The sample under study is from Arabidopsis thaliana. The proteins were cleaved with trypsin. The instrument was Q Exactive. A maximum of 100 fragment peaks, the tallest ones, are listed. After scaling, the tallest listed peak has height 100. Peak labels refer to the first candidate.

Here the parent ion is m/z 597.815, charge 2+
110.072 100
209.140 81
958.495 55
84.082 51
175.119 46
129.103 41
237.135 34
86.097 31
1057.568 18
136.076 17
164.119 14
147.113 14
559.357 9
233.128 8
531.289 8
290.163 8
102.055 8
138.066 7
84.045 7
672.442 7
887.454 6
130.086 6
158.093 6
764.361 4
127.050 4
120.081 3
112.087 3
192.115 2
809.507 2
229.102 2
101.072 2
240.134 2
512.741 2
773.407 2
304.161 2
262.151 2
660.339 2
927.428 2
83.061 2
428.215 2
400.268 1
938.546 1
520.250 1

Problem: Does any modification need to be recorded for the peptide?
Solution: Nope.

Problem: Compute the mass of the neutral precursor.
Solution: 1193.615 Da = 2 × (m/z − 1.00728).

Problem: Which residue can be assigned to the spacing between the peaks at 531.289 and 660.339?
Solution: Measured gap 129.050 versus residue mass 129.043: a match to glutamate (E).

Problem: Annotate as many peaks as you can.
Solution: immonium H 110.072 | a_2 209.140 | y_8 958.495 | y_1 175.119 | b_2 237.135 | immonium L/I 86.097 | y_9 1057.568 | y_4 531.289 | b_3-H2O 290.163 | immonium E 102.055 | immonium E-H2O 84.045 | y_7 887.454 | y_1-NH3 158.093 | immonium R-NH3 112.087 | immonium Q 101.072 | y_6 773.407 | y_5 660.339 | internal ANLE 428.215

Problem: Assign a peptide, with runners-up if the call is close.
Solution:
1. HVANLEIQDR [99%]

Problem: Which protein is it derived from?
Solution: Ephrin type-B receptor (At5g11700, F4JXY6), residues 1431 to 1440; the same sequence is also encoded elsewhere (other genes: 2).